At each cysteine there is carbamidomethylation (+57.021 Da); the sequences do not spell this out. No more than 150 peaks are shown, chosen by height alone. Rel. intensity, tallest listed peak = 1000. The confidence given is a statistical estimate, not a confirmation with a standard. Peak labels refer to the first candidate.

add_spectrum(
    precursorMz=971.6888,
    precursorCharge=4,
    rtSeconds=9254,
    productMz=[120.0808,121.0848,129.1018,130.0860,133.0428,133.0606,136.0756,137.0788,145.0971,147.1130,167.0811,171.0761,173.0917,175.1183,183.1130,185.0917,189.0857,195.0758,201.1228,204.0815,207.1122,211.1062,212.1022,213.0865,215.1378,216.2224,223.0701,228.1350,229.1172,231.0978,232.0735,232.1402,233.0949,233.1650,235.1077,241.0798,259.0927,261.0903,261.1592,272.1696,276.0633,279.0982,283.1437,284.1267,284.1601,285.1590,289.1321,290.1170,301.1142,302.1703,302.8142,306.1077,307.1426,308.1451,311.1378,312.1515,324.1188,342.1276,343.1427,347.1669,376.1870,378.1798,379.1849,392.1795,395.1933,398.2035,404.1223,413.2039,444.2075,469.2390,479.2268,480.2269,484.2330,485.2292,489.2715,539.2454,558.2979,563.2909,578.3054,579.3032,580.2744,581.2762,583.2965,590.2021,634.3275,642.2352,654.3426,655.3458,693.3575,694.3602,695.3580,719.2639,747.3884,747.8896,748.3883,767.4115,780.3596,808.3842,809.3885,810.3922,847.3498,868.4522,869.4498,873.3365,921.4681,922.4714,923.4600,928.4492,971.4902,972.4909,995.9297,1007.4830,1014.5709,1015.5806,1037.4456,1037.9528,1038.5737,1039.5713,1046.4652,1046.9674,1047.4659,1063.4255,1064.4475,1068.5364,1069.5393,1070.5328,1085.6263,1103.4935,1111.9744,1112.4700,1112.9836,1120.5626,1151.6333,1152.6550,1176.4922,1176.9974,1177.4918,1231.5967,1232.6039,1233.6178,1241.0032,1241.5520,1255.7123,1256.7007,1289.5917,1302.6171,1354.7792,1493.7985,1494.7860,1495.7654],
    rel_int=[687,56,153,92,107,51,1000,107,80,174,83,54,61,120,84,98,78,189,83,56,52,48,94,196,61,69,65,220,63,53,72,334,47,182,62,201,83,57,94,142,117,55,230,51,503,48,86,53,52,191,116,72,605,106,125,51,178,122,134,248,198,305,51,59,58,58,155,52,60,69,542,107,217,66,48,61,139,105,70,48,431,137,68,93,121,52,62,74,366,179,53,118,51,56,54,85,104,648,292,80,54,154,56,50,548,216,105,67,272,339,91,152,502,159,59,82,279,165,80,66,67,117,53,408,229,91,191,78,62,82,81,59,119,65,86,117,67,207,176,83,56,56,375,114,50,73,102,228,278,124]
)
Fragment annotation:
147.1130,y1 +K
307.1426,y2 +C
378.1798,y3 +A
479.2268,y4 +T
580.2744,y5 +T
693.3575,y6 +L
808.3842,y7 +D
921.4681,y8 +L
1068.5364,y9 +F
1231.5967,y10 +Y
228.1350,b2 +IN
444.2075,b4 +TD
719.2639,b6 +CD
1063.4255,b9 +KTD
1046.4652,b19(2+)
129.1018,y1-H2O
130.0860,y1-NH3
289.1321,y2-H2O
290.1170,y2-NH3
211.1062,b2-NH3
312.1515,b3-NH3
1037.9528,b19-NH3(2+)
145.0971,int. TA-CO
173.0917,int. TA
201.1228,int. LD-CO
204.0815,int. AC-CO
207.1122,int. AY-CO
213.0865,int. ET-H2O
215.1378,int. IT
229.1172,int. LD
231.0978,int. ET
232.0735,int. AC
233.0949,int. TM
233.1650,int. FL-CO
235.1077,int. AY
241.0798,int. EE-H2O
259.0927,int. EE
261.0903,int. ME
261.1592,int. FL
276.0633,int. DC
283.1437,int. YF-CO
311.1378,int. YF
376.1870,int. FLD
489.2715,int. FLDL
539.2454,int. YFLD
120.0808,immonium F
133.0428,immonium C(cam)
136.0756,immonium Y
121.0848,immonium F+i
137.0788,immonium Y+i
308.1451,y2+i
379.1849,y3+i
480.2269,y4+i
581.2762,y5+i
694.3602,y6+i
695.3580,y6+2i
809.3885,y7+i
810.3922,y7+2i
922.4714,y8+i
1046.9674,b19(2+)+i
1047.4659,b19(2+)+2i
1069.5393,y9+i
1232.6039,y10+i
1233.6178,y10+2i
Potential peptides:
  INTDCDKTDGFVITHGTDTMEETAYFLDLTTACK [almost certain]
Calculated mass: 3882.7274 Da
Mass error: -0.3 ppm
Matched intensity: 53%
Protein match: asparaginase (ansB, B4EVA1)
Location: 93-126
Species: Proteus mirabilis
Measured neutral mass: 3882.726 Da

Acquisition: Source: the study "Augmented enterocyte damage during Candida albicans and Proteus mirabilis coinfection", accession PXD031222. The study's record names Candida albicans and Proteus mirabilis HI4320. The sample: strain: HI4320; medium: KBM cell culture medium; treatment: none (unconditioned medium); time: 5 h. Protein digestion was performed with trypsin. Acquisition was done on Q Exactive HF.